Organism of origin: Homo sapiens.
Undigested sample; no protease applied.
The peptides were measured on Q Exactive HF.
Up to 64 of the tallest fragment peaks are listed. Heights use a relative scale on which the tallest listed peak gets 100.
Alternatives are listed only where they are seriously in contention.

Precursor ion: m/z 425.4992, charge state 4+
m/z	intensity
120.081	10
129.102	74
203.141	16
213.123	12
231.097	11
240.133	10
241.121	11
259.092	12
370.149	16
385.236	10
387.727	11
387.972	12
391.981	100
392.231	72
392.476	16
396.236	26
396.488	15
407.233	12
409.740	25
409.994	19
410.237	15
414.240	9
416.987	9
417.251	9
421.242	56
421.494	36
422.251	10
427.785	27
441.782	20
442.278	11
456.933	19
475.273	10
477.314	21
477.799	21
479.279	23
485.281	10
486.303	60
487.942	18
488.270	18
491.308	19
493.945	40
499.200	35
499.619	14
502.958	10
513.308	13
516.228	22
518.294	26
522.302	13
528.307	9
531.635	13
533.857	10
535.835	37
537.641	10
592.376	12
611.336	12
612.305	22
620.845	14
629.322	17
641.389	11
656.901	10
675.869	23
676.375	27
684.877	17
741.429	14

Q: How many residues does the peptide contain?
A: Residue count: 14.

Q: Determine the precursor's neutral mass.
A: The calculation (m/z − 1.00728) × 4 returns 1697.968 Da.

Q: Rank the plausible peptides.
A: KEEELVKVREKQLA (confidence 99%)

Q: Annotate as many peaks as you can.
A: y2 = 203.141 | b2-18 = 240.133 | b2-17 = 241.121 | b10^3 = 414.240 | parent-17^4 = 421.242 | parent-17^4 isotope = 421.494 | y7^2 = 422.251 | b11^3 = 456.933 | y8-17^2 = 477.799 | y8^2 = 486.303 | b4-17 = 499.200 | b12^3 = 499.619 | b4 = 516.228 | y9^2 = 535.835 | y10^2 = 592.376 | b10^2 = 620.845 | b5 = 629.322 | y11^2 = 656.901 | b11-17^2 = 676.375

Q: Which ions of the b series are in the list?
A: b4, b5, b10, b11 and b12.

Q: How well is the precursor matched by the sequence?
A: The theoretical m/z is 425.4992, which gives an error of +0.1 ppm.

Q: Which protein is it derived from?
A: Myosin-9 (MYH9, P35579), residues 850 to 863.

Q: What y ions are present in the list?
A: y2, y7, y8, y9, y10 and y11.